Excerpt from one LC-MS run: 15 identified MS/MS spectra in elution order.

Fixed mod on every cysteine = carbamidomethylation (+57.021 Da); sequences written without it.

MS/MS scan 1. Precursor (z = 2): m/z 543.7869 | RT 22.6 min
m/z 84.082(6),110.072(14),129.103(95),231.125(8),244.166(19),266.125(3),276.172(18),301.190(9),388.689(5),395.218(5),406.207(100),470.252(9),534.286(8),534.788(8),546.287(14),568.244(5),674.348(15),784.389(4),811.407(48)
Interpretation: FKHQTSNPK, 0.99
Mass error: -2.3 ppm
Explained intensity: 90%
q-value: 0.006
From protein: Glutamate synthase (NADPH) beta subunit (gltD, Q88CV5)
Assigned peaks: 84.08: imm(K-NH3); 110.07: imm(H); 129.10: y1-H2O; 244.17: y2; 266.13: int(HQ); 276.17: b2; 395.22: b3-H2O; 406.21: y7^2+; 470.25: y8^2+; 534.79: precursor-H2O^2+; 546.29: y5; 674.35: y6; 811.41: y7

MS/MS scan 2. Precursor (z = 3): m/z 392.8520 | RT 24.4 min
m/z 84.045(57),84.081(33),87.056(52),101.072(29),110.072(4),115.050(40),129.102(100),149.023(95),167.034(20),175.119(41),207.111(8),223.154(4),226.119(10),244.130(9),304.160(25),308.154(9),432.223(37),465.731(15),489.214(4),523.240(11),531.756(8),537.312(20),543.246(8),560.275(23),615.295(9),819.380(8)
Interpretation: GGDKMQQQER, 0.99
Mass error: -1.0 ppm
Explained intensity: 56%
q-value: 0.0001
From protein: Skp-like protein (PP_1600, Q88MH1)
Assigned peaks: 84.05: imm(E-H2O); 84.08: imm(K-NH3); 87.06: a2; 101.07: imm(Q); 115.05: b2; 175.12: y1; 304.16: y2; 432.22: y3; 465.73: y7-NH3^2+; 489.21: b5; 523.24: y8-NH3^2+; 531.76: y8^2+; 560.28: y4; 819.38: y6

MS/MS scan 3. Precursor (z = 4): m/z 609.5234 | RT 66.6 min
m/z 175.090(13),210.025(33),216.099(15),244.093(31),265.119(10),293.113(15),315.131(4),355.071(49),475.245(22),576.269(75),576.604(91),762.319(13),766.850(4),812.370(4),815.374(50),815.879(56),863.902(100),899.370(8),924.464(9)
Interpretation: NEAGSSYPPYNVEKHGDDHYR, 0.90
Mass error: +2.9 ppm
Explained intensity: 78%
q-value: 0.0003
From protein: Small heat shock protein IbpA (ibpA, Q88LF1)
Assigned peaks: 216.10: a2; 244.09: b2; 315.13: b3; 475.25: y3; 576.27: y14^3+; 576.60: y14^3+ 13C; 762.32: y6; 766.85: y12^2+; 815.37: y13^2+; 815.88: y13^2+ 13C; 863.90: y14^2+; 899.37: y7

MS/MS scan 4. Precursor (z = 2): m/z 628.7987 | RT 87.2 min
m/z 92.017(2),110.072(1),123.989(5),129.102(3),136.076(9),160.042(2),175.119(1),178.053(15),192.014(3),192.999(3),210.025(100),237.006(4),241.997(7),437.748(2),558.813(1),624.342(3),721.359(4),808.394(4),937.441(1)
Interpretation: VGYESPSQFSR, 0.90
Mass error: -0.4 ppm
Explained intensity: 14%
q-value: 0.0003
From protein: Transcriptional regulator, AraC family (PP_1395, Q88N21)
Assigned peaks: 129.10: a2; 136.08: imm(Y); 175.12: y1; 721.36: y6; 808.39: y7; 937.44: y8

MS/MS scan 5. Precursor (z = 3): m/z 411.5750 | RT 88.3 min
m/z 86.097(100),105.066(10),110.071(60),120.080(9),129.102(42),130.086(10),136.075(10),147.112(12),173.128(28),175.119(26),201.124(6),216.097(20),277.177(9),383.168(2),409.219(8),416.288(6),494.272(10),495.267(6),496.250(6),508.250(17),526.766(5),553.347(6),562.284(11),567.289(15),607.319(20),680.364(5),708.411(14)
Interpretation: HGSTLAIHLGVK, 0.99
Mass error: -0.4 ppm
Explained intensity: 61%
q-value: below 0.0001
From protein: Precorrin-4 C(11)-methyltransferase (cobM, Q88HF0)
Assigned peaks: 86.10: imm(L/I); 110.07: imm(H); 129.10: y1-H2O; 130.09: y1-NH3; 147.11: y1; 277.18: y5^2+; 383.17: b4; 409.22: b8^2+; 416.29: y4; 494.27: b10^2+; 496.25: b5; 553.35: y5; 567.29: b6

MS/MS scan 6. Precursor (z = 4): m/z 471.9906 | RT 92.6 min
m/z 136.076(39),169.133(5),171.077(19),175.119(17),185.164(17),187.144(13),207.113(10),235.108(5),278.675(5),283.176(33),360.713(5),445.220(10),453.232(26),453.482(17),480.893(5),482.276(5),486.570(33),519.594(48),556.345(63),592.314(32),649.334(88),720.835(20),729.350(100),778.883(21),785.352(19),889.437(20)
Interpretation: GGTIVCNGYKDREFIR, 0.90
Mass error: +1.1 ppm
Explained intensity: 60%
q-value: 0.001
From protein: Biosynthetic arginine decarboxylase (speA, Q88QC7)
Assigned peaks: 136.08: imm(Y); 175.12: y1; 360.71: y5^2+; 482.28: y7^2+; 486.57: y11^3+; 519.59: y12^3+; 592.31: y9^2+; 649.33: y10^2+; 720.84: y11-NH3^2+; 729.35: y11^2+; 778.88: y12^2+

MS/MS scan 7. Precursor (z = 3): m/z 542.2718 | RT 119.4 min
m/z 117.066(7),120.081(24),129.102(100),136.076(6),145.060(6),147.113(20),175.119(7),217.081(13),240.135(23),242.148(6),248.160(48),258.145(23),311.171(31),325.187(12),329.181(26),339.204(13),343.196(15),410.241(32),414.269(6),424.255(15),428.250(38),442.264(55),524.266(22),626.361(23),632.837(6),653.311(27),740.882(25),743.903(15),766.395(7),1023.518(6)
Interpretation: GSSELQKEIEFETK, 0.98
Mass error: -3.4 ppm
Explained intensity: 45%
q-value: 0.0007
From protein: Transcriptional regulator MvaT, P16 subunit (PP_3693, Q88GM8)
Assigned peaks: 117.07: a2; 120.08: imm(F); 129.10: y1-H2O; 145.06: b2; 147.11: y1; 248.16: y2; 524.27: y4; 632.84: y10^2+; 653.31: y5; 740.88: y12^2+; 766.40: y6; 1023.52: y8

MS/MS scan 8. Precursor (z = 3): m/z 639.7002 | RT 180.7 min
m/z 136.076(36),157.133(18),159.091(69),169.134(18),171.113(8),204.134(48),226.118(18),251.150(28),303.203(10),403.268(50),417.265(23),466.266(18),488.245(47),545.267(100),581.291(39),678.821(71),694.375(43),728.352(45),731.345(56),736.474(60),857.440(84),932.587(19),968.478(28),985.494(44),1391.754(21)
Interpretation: LGLNKPLPVQYLDYVGK, 0.99
Mass error: +0.9 ppm
Explained intensity: 48%
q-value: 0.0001
From protein: Dipeptide ABC transporter-putative membrane subunit (dppB, Q88PG9)
Assigned peaks: 136.08: imm(Y); 171.11: b2; 204.13: y2; 303.20: y3; 417.27: b8^2+; 466.27: y4; 581.29: y5; 694.38: y6; 736.47: b7; 857.44: y7; 932.59: b9; 968.48: y8-NH3; 985.49: y8; 1391.75: y12

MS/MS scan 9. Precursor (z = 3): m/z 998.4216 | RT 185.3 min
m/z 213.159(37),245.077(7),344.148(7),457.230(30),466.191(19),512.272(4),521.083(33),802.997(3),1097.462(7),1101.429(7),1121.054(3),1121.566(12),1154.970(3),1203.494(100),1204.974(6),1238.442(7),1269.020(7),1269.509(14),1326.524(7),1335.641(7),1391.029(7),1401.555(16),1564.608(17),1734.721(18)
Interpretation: LVEDMPDEQAMGLYYHEEYVDMCR, 0.90
Mass error: +1.4 ppm
Explained intensity: 76%
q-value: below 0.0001
From protein: Threonine--tRNA ligase (thrS, Q88K27)
Assigned peaks: 213.16: b2; 245.08: int(ED); 344.15: int(VED); 457.23: b4; 466.19: y3; 1097.46: y17^2+; 1101.43: y8; 1154.97: y18^2+; 1203.49: y19^2+; 1269.02: y20^2+; 1326.52: y21^2+; 1391.03: y22^2+; 1401.56: y10; 1564.61: y11; 1734.72: y13

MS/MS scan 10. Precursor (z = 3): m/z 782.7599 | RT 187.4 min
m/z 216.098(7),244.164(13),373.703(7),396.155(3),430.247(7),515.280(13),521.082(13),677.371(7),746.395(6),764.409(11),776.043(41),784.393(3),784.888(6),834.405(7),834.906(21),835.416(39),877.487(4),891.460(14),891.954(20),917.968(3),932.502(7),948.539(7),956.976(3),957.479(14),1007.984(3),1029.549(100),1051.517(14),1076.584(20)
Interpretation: HLINAQSLAQLQPGAMLINTGR, 0.90
Mass error: -2.5 ppm
Explained intensity: 47%
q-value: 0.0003
From protein: D-lactate dehydrogenase (ldhA, Q88MC4)
Assigned peaks: 216.10: int(QS); 373.70: b7-H2O^2+; 430.25: b8-H2O^2+; 515.28: y10^2+; 677.37: b6; 746.40: b7-H2O; 764.41: b7; 877.49: b8; 932.50: y9; 948.54: b9; 1029.55: y10; 1076.58: b10

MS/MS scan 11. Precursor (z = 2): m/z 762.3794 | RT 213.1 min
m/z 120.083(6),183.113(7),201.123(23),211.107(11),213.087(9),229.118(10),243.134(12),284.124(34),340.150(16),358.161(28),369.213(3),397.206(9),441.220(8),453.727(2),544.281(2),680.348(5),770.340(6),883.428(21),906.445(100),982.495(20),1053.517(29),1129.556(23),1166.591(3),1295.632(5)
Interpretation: EVELFPEWYVGR, 0.90
Mass error: -0.9 ppm
Explained intensity: 64%
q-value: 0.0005
From protein: N-acetylmuramate/N-acetylglucosamine kinase (amgK, Q88QT3)
Assigned peaks: 120.08: imm(F); 201.12: a2; 211.11: b2-H2O; 229.12: b2; 243.13: int(EL); 340.15: b3-H2O; 358.16: b3; 453.73: y7^2+; 680.35: y5; 906.45: y7; 1053.52: y8; 1166.59: y9; 1295.63: y10

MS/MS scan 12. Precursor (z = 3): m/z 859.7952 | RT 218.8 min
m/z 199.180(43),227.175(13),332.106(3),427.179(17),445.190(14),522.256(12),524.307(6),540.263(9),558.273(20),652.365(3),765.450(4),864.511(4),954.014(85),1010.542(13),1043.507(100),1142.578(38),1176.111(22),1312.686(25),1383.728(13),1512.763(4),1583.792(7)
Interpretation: ILDDTLPLLAEAGIVPTENPDKSR, 0.90
Mass error: -2.3 ppm
Explained intensity: 94%
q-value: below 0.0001
From protein: ATP phosphoribosyltransferase (hisG, Q88P87)
Assigned peaks: 199.18: a2; 227.18: b2; 332.11: int(DDT); 445.19: int(LDDT); 522.26: y9^2+; 524.31: int(PLLAE); 540.26: b5-H2O; 558.27: b5; 954.01: y18^2+; 1010.54: y19^2+; 1043.51: y9; 1142.58: y10; 1176.11: y22^2+; 1312.69: y12; 1383.73: y13; 1512.76: y14; 1583.79: y15

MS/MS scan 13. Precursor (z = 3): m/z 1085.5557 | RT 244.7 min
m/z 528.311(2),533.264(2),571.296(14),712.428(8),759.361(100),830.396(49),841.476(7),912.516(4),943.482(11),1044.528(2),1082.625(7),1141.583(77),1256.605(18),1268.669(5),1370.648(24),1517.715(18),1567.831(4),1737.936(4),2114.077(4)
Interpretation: TKGQIALEAGLGELADGLFNDPTLAPESEAAR, 0.99
Mass error: -0.4 ppm
Explained intensity: 100%
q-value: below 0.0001
From protein: Transcriptional accessory protein (yhgF, Q88R88)
Assigned peaks: 528.31: b5; 533.26: y5; 571.30: y11^2+; 712.43: b7; 759.36: y7; 830.40: y8; 841.48: b8; 912.52: b9; 943.48: y9; 1044.53: y10; 1082.63: b11; 1141.58: y11; 1256.61: y12; 1268.67: b13; 1370.65: y13; 1517.72: y14; 1567.83: b16; 1737.94: b18; 2114.08: b21

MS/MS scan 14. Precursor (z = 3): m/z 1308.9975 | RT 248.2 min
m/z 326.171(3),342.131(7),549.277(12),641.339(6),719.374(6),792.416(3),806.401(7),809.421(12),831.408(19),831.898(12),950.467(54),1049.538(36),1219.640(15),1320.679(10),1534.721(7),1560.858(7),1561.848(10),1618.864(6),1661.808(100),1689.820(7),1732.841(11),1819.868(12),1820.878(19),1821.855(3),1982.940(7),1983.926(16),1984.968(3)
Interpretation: WLVQNPAPNVLQSLGPEVYSAPEDTGIVGSSGLSTWR, 0.90
Mass error: +0.3 ppm
Explained intensity: 84%
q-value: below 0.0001
From protein: Proteinase inhibitor I42 chagasin domain-containing protein (PP_1442, Q88MX6)
Assigned peaks: 326.17: int(PEV); 342.13: int(PED); 549.28: y4; 641.34: b5; 719.37: y6; 806.40: y7; 809.42: b7; 831.41: y16^2+; 950.47: y9; 1049.54: y10; 1219.64: y12; 1320.68: y13; 1560.86: b14; 1661.81: y16; 1732.84: y17; 1819.87: y18; 1820.88: y18 13C; 1982.94: y19

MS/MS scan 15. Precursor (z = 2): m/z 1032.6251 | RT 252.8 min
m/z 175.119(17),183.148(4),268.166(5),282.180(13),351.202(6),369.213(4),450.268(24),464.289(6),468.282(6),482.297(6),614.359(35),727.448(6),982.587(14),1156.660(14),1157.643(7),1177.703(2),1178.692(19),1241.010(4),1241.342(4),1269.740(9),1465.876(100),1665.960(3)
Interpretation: VSVLSLPVLSQTILPASLAR, 0.90
Mass error: +0.1 ppm
Explained intensity: 69%
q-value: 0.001
From protein: Transcriptional regulator, LysR family (PP_3779, Q88GE5)
Assigned peaks: 175.12: y1; 268.17: b3-H2O; 282.18: int(LPA); 369.21: int(LPAS); 468.28: b5-H2O; 614.36: y6; 727.45: y7; 1156.66: y11; 1269.74: y12; 1465.88: y14; 1665.96: y16

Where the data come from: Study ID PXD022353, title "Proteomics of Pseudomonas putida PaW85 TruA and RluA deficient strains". Species: Pseudomonas putida KT2440. Sample conditions: strain: PaW85 (KT2440 isogenic); material: whole cells; genotype: truA deletion; medium: M9 glucose + casamino acids; time: mid-log phase. The protein sample was treated with trypsin for digestion. Data were collected on LTQ Orbitrap XL.